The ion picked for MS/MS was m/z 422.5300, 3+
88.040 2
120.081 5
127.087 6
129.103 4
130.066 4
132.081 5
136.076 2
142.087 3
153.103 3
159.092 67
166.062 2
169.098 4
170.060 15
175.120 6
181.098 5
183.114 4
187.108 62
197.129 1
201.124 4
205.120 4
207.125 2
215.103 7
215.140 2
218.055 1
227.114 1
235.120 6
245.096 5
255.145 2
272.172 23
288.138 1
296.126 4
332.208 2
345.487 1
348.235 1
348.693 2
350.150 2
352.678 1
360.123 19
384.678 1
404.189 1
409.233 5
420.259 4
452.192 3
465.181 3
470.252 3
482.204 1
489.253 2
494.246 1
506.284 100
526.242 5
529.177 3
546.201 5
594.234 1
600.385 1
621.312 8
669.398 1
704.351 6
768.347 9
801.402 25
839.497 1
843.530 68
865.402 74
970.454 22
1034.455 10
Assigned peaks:
ion	m/z
y1 +R	175.12
y2 +P	272.17
y3 +H	409.23
y3++	205.12
y4 +P	506.28
y5 +D	621.31
y6 +M(+15.99)	768.35
y6++	384.68
y7 +P	865.40
y8++ +W	526.24
b2 +DV	215.10
y2-NH3	255.15
y4-NH3	489.25
y6-CH4SO	704.35
y6-CH4SO++	352.68
y7-CH4SO	801.40
y8-NH3	1034.46
y8-CH4SO++	494.25
a1	88.04
a2	187.11
int. PH-CO	207.13
int. PH	235.12
int. PM(+15.99)	245.10
int. DPH	350.15
int. PM(+15.99)D	360.12
int. WPM(+15.99)D	546.20
int. PM(+15.99)DPH	594.23
immonium W	159.09
Assignment: DVWPM(+15.99)DPHPR
Estimated confidence: high
Alternative assignments: n/a
Formula: C56H80N16O16S | Theoretical neutral mass: 1264.5659 Da | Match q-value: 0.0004 | Protein match: HCLS1-associated protein X-1 (HAX1, O00165) | Position in protein: 171-180 | Protein's organism: Homo sapiens

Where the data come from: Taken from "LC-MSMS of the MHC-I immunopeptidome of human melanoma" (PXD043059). Origin (species): Homo sapiens. Keep in mind that nobody digested this sample with a protease before measuring it. Measured on orbitrap.